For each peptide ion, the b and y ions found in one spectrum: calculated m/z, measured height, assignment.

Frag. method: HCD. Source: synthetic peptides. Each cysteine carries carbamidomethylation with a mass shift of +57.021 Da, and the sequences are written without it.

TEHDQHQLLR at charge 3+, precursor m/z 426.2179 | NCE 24
175.119 10 y1
231.098 15 b2
265.176 2 y4++
288.203 7 y2
333.706 7 y5++
368.156 5 b3
374.654 8 b6++
397.735 11 y6++
401.287 22 y3
438.683 12 b7++
455.249 18 y7++
483.183 21 b4
495.225 4 b8++
523.778 100 y8++
529.346 29 y4
588.299 10 y9++
611.242 4 b5
666.405 4 y5
748.301 4 b6
794.463 4 y6
909.490 4 y7

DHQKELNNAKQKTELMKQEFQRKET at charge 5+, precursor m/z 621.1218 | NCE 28
120.066 25 y1
253.093 100 b2
478.920 25 b12+++
597.317 75 y9++
684.702 25 y16+++
719.380 50 y11++
746.395 50 y18+++
751.373 25 b6
783.901 50 y12++
784.409 50 y19+++
834.425 50 y13++

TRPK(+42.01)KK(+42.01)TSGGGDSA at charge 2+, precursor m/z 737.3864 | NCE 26
258.156 15 b2
463.178 3 y6
506.301 2 b8++
525.314 3 b4
550.210 7 y7
563.322 4 b10++
591.833 2 b11++
649.347 100 b12++
651.258 8 y8
653.409 2 b5
692.863 21 b13++
823.515 15 b6
924.562 3 b7
1011.595 6 b8
1068.616 3 b9
1216.617 15 y12

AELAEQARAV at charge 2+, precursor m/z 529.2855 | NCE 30
118.086 5 y1
189.123 6 y2
201.087 97 b2
314.171 44 b3
337.185 6 y6++
345.224 14 y3
372.704 4 y7++
385.208 11 b4
416.262 25 y4
429.246 22 y8++
435.227 3 b8++
544.320 43 y5
673.363 75 y6
744.400 100 y7
857.484 63 y8
869.448 6 b8

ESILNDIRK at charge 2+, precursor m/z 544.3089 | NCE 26
217.082 25 b2
303.214 8 y2
330.166 33 b3
379.730 25 y6++
416.298 33 y3
436.272 50 y7++
479.788 42 y8++
531.325 25 y4
645.368 100 y5
758.452 92 y6
871.536 17 y7
941.505 8 b8